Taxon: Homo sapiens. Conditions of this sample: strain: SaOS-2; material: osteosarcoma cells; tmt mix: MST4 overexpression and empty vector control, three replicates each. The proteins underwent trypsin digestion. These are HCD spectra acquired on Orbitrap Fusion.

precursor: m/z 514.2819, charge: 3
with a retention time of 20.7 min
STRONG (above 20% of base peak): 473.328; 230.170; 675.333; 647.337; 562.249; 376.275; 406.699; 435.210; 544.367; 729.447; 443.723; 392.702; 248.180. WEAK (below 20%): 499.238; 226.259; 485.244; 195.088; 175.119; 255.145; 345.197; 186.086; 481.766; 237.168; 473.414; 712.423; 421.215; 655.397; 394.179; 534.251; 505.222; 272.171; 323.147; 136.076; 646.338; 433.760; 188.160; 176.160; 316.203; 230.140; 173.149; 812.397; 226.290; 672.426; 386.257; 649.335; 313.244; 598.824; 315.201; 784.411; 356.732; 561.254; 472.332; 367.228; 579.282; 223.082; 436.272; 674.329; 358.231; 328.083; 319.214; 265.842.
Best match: [TMT6plex]-DC[Carbamidomethyl]GLHGQAPK[TMT6plex]
Certainty: firm
Modifications: a TMT 6/10/11-plex tag on the N-terminus, carbamidomethylation on C2 and a TMT 6/10/11-plex tag on K10
Error: +0.3 ppm
Source protein: General transcription factor II-I repeat domain-containing protein 1 (GTF2IRD1, Q9UHL9)
Protein positions: 229-238
Order not shown by the fragments: none
Identified fragments:
186.09 → internal GQ
195.09 → internal HG
230.17 → whole tag
237.17 → y2 2+
323.15 → internal HGQ
345.20 → b1
376.28 → y1
406.70 → b5 2+
433.76 → y6 2+
435.21 → b6 2+
473.33 → y2
499.24 → b7 2+
505.22 → b2
534.25 → a3
544.37 → y3
562.25 → b3
598.82 → y9 2+
647.34 → a4
655.40 → y4-NH3
672.43 → y4
675.33 → b4
712.42 → y5-NH3
729.45 → y5
812.40 → b5